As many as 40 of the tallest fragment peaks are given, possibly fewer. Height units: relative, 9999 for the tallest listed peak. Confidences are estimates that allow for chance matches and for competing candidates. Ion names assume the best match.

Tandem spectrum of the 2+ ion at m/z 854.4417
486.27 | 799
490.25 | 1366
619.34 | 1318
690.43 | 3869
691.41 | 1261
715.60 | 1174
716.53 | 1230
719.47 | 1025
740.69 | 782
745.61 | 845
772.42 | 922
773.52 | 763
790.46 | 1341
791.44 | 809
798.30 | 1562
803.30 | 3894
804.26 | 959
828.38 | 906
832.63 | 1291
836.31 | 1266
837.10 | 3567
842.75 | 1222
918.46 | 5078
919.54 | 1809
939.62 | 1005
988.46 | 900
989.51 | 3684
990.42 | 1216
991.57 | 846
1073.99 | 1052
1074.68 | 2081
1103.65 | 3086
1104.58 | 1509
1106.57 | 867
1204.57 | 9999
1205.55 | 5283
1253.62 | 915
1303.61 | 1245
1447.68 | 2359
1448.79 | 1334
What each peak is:
490.25,y(4)+
619.34,y(5)+
690.43,y(6)+
803.30,y(7)+
918.46,y(8)+
989.51,y(9)+
1103.65,y(10)+
1204.57,y(11)+
1303.61,y(12)+
1447.68,y(14)+
719.47,b(7)+
790.46,b(8)+
486.27,b(5)-H2O+
772.42,b(8)-H2O+
791.44,b(8)+ isotope
804.26,y(7)+ isotope
919.54,y(8)+ isotope
990.42,y(9)+ isotope
1104.58,y(10)+ isotope
1205.55,y(11)+ isotope
1448.79,y(14)+ isotope
Peptide: LFGSVTNADIAEELTK - 0.99
Error: -2.2 ppm
Intensity explained: 69%
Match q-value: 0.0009

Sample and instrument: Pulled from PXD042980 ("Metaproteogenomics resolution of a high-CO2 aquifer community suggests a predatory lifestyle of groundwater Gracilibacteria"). Metaproteogenomics of a high-CO2 cold-water geyser groundwater community enriched in Gracilibacteria, sampled over a 12-day time series. Groundwater was sequentially filtered onto 0.2-µm and 0.1-µm filters; metaproteomes were measured for a time series of 0.2-µm filters, pooled size fractions and a bulk 0.1-µm filter to infer Gracilibacteria lifestyle from expressed proteins. Sample details: organism: groundwater microbial community; material: filtered groundwater biomass; setting: high-CO2 cold-water geyser groundwater; extract: SDS protein extract, in-gel tryptic digest. Proteolysis was carried out with trypsin. Mass spectrometer LTQ Orbitrap Elite, fragmentation CID. MS2 resolution: low (0.5 m/z tolerance).